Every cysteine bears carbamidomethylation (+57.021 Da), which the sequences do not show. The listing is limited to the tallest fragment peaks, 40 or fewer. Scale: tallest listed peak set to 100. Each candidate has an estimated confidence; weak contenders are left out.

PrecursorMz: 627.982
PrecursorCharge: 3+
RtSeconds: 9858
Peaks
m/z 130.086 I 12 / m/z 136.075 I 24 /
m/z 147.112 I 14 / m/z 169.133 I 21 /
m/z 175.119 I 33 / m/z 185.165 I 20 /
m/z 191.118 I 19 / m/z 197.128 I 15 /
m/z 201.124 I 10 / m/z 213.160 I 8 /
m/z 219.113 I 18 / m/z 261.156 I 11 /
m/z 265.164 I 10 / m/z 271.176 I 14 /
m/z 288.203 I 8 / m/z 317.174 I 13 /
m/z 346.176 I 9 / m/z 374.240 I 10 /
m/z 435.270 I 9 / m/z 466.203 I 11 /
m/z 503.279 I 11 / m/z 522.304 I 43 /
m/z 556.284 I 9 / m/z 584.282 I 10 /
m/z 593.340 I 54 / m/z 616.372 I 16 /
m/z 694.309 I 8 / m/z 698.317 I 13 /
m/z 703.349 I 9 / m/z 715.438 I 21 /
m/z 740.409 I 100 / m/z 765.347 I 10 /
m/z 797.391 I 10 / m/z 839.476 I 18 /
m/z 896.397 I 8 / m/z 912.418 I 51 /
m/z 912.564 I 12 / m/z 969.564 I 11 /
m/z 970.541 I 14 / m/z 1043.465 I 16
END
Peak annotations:
175.12  y1
191.12  a2
219.11  b2
271.18  y2-NH3
288.20  y2
435.27  y3
466.20  internal HNVD
522.30  y4
556.28  a5
584.28  b5
593.34  y5
740.41  y6
797.39  b7
839.48  y7
912.42  b8
1043.47  b9
Putative IDs:
  FAVEHNVDMVFASFIR (prob. 0.99)
Modifications: none
Elemental formula: C87H128N22O23S
Monoisotopic mass: 1880.9243 Da
Share of listed intensity explained: 58%
Bond coverage: 11 of 15
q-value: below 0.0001
Measured neutral mass: 1880.924 Da

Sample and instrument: Species: Schistosoma mansoni. Sample details: material: male posterior third (back end); time: adult, 45 days after mouse infection; sex: male. Proteins were cut into peptides with trypsin.